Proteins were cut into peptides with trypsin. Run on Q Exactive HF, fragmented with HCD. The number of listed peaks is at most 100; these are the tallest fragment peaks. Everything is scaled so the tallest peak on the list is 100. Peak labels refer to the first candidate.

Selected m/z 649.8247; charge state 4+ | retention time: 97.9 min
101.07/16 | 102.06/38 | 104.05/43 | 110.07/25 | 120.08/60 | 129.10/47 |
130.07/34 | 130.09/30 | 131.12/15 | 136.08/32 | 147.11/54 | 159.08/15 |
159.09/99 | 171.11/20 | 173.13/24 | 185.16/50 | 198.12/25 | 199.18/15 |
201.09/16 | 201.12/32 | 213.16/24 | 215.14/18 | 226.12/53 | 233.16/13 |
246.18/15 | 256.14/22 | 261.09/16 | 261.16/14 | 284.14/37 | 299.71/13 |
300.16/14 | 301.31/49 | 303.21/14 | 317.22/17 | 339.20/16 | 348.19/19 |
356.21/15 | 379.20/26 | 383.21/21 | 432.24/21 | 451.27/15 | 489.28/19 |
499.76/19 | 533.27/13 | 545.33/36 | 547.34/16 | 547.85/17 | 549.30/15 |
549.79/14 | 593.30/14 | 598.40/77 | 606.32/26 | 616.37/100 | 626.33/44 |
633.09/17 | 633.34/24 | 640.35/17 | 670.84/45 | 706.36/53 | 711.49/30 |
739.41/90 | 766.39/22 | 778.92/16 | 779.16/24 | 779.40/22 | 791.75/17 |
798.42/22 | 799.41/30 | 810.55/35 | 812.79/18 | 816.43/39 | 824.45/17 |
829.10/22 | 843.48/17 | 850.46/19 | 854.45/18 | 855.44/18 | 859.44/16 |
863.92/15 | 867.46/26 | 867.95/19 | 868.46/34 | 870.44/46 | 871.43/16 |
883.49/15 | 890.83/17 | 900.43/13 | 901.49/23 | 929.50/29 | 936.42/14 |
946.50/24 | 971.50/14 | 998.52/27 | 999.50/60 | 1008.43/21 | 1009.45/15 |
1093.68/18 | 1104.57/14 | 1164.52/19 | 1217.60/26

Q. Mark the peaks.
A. {"147.11": "y1 +K", "303.21": "y2 +R", "489.28": "y4 +AD", "998.52": "y8", "499.76": "y8^2+", "549.30": "y9^2+ +V", "606.32": "y10^2+ +N", "670.84": "y11^2+ +E", "706.36": "y12^2+ +A", "799.41": "y13^2+ +W", "533.27": "y13^3+", "863.92": "y14^2+ +E", "626.33": "b6", "739.41": "b7 +L", "870.44": "b8 +M", "999.50": "b9 +E", "593.30": "b10^2+ +W", "129.10": "y1-18", "130.09": "y1-17", "850.46": "y7-17", "971.50": "a9", "101.07": "Q immonium", "102.06": "E immonium", "104.05": "M immonium", "110.07": "H immonium", "159.09": "W immonium"}

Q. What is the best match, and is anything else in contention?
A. VPRGESLMEWAENVMQIHADRK, 0.99

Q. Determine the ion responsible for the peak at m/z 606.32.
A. The annotation at m/z 606.32 is y10^2+, which stands for the last 10 residues (NVMQIHADRK), charge 2+.

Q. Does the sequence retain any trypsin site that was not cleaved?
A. The chain stayed uncut after R3 and R21, which makes 2.

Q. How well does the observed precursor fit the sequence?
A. The theoretical m/z is 649.8244, which gives an error of +0.4 ppm.

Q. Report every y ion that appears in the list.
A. y1, y2, y4, y8, y9, y10, y11, y12, y13 and y14.